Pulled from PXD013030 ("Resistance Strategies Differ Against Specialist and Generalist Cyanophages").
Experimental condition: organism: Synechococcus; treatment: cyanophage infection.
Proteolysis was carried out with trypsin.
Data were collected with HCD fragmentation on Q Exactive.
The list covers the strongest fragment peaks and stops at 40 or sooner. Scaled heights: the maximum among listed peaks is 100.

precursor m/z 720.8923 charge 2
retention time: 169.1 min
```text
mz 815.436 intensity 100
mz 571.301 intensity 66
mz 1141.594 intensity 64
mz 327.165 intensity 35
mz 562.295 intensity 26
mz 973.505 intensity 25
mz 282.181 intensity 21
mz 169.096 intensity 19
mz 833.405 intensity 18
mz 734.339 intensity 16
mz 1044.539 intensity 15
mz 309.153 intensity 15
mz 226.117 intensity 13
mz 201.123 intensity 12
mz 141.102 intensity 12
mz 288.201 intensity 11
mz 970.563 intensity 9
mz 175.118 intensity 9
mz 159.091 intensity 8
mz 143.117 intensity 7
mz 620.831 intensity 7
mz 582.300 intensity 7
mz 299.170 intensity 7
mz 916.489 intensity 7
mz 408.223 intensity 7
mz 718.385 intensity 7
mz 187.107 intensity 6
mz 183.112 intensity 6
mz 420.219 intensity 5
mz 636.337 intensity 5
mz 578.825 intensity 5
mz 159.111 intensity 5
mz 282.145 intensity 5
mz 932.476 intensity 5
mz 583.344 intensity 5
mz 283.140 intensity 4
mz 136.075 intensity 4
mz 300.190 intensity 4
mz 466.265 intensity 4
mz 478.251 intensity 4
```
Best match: LSVPAGTPGPFEIR
Assignment confidence: 99%
Modified residues: none
Calculated monoisotopic mass: 1439.7773 Da
Error: -5.0 ppm
Intensity explained: 79%
Cleavages seen: 9 of 13
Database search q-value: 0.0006
Neutral mass: 1439.770 Da
Ions assigned: internal PA-CO at 141.102, internal SV-CO at 159.111, internal PA at 169.096, y1 at 175.118, b2-H2O at 183.112, internal SV at 187.107, b2 at 201.123, internal PAG at 226.117, b3-H2O at 282.181, y2 at 288.201, b3 at 300.190, internal PAGT at 327.165, y7^2+ at 408.223, y9-H2O^2+ at 478.251, y11-H2O^2+ at 562.295, y11^2+ at 571.301, y12^2+ at 620.831, y6 at 718.385, y7 at 815.436, y8 at 916.489, y9 at 973.505, y10 at 1044.539, y11 at 1141.594